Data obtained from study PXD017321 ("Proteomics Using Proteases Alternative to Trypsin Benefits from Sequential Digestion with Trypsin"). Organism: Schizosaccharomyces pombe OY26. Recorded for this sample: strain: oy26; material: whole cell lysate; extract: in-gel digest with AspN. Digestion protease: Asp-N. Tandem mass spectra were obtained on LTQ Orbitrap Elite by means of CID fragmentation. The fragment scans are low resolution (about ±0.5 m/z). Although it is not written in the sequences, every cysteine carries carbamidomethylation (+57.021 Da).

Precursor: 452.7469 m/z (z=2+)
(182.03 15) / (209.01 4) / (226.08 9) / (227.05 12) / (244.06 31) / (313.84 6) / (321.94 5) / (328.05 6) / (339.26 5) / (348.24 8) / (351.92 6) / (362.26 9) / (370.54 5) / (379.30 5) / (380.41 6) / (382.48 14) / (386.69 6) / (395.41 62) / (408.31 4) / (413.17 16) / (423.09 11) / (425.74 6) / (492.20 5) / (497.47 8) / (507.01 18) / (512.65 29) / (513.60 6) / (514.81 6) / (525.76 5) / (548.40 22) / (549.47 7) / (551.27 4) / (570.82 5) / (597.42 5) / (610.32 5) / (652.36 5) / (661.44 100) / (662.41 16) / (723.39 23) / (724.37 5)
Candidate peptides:
1. DQPRLLY | 99%
Modified residues: none
Chemical formula: C41H65N11O12
Calculated monoisotopic mass: 903.4814 Da
Precursor mass error: -2.4 ppm
Intensity explained: 55%
Precursor neutral mass: 903.479 Da
Order not fixed by the main ion series: P3-R4
Peaks accounted for:
(182.03 15) "y1" / (209.01 4) "none" / (226.08 9) "b2-H2O" / (227.05 12) "b2-NH3" / (244.06 31) "b2" / (313.84 6) "none" / (321.94 5) "none" / (328.05 6) "none" / (339.26 5) "none" / (348.24 8) "none" / (351.92 6) "none" / (362.26 9) "b6(2+)" / (370.54 5) "none" / (379.30 5) "none" / (380.41 6) "none" / (382.48 14) "none" / (386.69 6) "none" / (395.41 62) "y6(2+)" / (408.31 4) "y3" / (413.17 16) "none" / (423.09 11) "none" / (425.74 6) "none" / (492.20 5) "none" / (497.47 8) "none" / (507.01 18) "none" / (512.65 29) "none" / (513.60 6) "none" / (514.81 6) "none" / (525.76 5) "none" / (548.40 22) "none" / (549.47 7) "none" / (551.27 4) "none" / (570.82 5) "none" / (597.42 5) "none" / (610.32 5) "b5" / (652.36 5) "none" / (661.44 100) "y5" / (662.41 16) "y5 13C" / (723.39 23) "b6" / (724.37 5) "b6 13C"